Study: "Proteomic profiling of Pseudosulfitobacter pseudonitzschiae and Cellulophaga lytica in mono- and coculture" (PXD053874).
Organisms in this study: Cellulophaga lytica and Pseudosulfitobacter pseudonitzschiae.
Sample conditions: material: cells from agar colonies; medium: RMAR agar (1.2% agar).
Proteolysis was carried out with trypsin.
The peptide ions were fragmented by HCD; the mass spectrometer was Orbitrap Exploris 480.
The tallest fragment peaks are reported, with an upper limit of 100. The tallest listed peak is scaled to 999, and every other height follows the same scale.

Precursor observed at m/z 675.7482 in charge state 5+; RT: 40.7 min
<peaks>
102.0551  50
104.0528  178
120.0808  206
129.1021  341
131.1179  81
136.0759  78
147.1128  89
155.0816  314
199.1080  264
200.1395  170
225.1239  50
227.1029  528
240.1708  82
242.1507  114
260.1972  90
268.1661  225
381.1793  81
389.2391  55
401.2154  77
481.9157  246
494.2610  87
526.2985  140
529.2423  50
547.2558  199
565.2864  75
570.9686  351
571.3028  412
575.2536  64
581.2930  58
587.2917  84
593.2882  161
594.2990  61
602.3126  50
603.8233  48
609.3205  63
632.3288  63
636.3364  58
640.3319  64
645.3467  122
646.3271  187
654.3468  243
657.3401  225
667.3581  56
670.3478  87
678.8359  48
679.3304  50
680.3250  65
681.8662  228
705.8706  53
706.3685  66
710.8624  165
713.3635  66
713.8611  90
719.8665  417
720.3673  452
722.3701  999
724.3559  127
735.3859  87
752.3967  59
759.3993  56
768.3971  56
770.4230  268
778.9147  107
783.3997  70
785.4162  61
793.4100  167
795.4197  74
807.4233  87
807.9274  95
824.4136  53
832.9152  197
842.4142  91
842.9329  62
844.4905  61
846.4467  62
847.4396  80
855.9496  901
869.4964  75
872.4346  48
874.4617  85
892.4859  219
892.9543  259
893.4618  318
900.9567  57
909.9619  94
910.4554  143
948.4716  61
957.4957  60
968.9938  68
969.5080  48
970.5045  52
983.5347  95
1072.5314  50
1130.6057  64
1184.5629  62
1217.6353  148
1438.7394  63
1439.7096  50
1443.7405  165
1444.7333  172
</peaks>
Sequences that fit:
1. AKTYESIVKGETMPEPGLPESFNVLMHELK 0.99
Precursor mass error: +3.2 ppm | Intensity explained: 73% | Source protein: DNA-directed RNA polymerase subunit beta (rpoB, F0RA30)
Explained peaks: {"102.0551": "imm(E)", "104.0528": "imm(M)", "120.0808": "imm(F)", "129.1021": "y1-H2O", "136.0759": "imm(Y)", "147.1128": "y1", "155.0816": "int PG", "199.1080": "int PE-CO", "200.1395": "b2", "227.1029": "int PE", "260.1972": "y2", "268.1661": "int PGL", "381.1793": "int PEPG", "389.2391": "y3", "481.9157": "y12+++", "494.2610": "int PEPGL", "526.2985": "y4", "570.9686": "y15+++", "571.3028": "y15+++ isotope", "581.2930": "int PGLPES", "593.2882": "b5", "603.8233": "b11++", "609.3205": "y10++", "645.3467": "b12-H2O++", "646.3271": "y17+++", "654.3468": "b12++", "657.3401": "y5", "680.3250": "b6", "710.8624": "b13-H2O++", "713.3635": "y12-H2O++", "713.8611": "y12-NH3++", "719.8665": "b13++", "720.3673": "b13++ isotope", "722.3701": "y12++", "768.3971": "b14++", "770.4230": "y6", "778.9147": "y13++", "793.4100": "b7", "807.4233": "y14++", "807.9274": "y14++ isotope", "832.9152": "b15++", "847.4396": "y15-NH3++", "855.9496": "y15++", "869.4964": "y7", "872.4346": "b16-H2O++", "874.4617": "b8-H2O", "892.4859": "b8", "957.4957": "b18-H2O++", "968.9938": "y17++", "983.5347": "y8", "1130.6057": "y9", "1217.6353": "y10", "1438.7394": "b13", "1443.7405": "y12", "1444.7333": "y12 isotope"}